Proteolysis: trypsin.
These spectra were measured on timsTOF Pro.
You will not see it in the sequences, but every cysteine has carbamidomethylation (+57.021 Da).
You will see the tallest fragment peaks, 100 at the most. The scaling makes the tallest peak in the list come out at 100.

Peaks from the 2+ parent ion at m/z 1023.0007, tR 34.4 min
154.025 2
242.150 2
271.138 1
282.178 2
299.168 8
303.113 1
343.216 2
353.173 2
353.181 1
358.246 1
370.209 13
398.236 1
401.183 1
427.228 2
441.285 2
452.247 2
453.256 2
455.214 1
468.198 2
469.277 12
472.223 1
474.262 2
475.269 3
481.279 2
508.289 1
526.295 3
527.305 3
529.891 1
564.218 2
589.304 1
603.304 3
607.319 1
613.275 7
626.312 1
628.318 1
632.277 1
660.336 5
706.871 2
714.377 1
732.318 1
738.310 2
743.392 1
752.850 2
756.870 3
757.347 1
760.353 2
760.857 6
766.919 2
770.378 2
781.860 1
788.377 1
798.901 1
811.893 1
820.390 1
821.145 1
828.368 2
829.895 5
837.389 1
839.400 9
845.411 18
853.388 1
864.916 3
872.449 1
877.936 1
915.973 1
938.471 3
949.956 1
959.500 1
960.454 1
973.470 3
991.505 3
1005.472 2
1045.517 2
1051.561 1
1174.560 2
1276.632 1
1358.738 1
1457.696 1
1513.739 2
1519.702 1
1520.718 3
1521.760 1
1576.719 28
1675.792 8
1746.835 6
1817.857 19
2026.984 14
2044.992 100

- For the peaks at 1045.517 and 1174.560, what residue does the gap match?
  A difference of 129.043 is observed; it matches glutamate (E), residue mass 129.043.

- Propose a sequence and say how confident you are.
  VQAAVGPM[+15.9949]TESLGEGQGQAAK, probability 99%

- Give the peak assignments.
  internal AAV (242.150), internal QAA (271.138), b3 (299.168), b4-NH3 (353.181), b4 (370.209), internal VGPM[+15.9949] (401.183), b5-NH3 (452.247), b5 (469.277), y5 (474.262), b6-H2O (508.289), b6 (526.295), y15++ (760.353), b8 (770.378), y8 (788.377), y17-NH3++ (829.895), y9 (845.411), y18-H2O++ (864.916), y20++ (973.470), y11 (1045.517), y12 (1174.560), y15 (1519.702), y16 (1576.719), y17 (1675.792), y18 (1746.835), y19 (1817.857), prec (2044.992)